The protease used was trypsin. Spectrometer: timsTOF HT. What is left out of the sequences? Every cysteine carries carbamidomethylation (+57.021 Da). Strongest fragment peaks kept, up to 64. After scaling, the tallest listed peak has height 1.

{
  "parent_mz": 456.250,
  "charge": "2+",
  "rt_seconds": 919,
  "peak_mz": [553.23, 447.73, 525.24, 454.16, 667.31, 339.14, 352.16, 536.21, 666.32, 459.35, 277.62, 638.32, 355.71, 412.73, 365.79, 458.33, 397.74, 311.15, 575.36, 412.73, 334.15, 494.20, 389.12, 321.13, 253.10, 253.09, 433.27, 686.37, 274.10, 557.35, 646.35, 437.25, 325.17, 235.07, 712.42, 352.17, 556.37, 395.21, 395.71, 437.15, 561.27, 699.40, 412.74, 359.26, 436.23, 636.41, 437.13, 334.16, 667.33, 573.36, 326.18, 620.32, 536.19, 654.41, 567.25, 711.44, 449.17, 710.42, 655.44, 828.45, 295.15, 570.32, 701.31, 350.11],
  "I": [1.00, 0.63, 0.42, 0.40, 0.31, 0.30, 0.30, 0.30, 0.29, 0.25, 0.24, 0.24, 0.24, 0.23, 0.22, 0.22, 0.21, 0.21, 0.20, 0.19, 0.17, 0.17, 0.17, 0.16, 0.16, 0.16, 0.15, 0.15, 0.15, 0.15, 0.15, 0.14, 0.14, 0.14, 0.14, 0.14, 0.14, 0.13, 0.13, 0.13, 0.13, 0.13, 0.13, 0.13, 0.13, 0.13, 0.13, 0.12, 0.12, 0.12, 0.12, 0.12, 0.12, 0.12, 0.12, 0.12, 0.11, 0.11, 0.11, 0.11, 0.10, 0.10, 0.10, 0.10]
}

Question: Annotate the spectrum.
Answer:
  359.26 y(3) +IVK
  458.33 y(4) +V
  573.36 y(5) +D
  710.42 y(6) +H
  355.71 y(6)^2
  412.74 y(7)^2 +N
  339.14 b(3) +SNH
  454.16 b(4) +D
  553.23 b(5) +V
  666.32 b(6) +I
  321.13 b(3)-18
  437.15 b(4)-17
  536.21 b(5)-17
  311.15 a(3)
  525.24 a(5)
  638.32 a(6)
  447.73 precursor-17^2
  352.16 int(HDV)

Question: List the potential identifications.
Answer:
  SNHDVIVK: almost certain

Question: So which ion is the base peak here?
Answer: The peak at m/z 553.23 is assigned to b(5), which represents the first 5 residues (SNHDV), charge 1+.

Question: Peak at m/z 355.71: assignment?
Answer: That's y(6)^2 at m/z 355.71, in other words the last 6 residues (HDVIVK), charge 2+.

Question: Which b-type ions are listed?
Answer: b3, b4, b5 and b6.

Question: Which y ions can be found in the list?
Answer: y3, y4, y5, y6 and y7.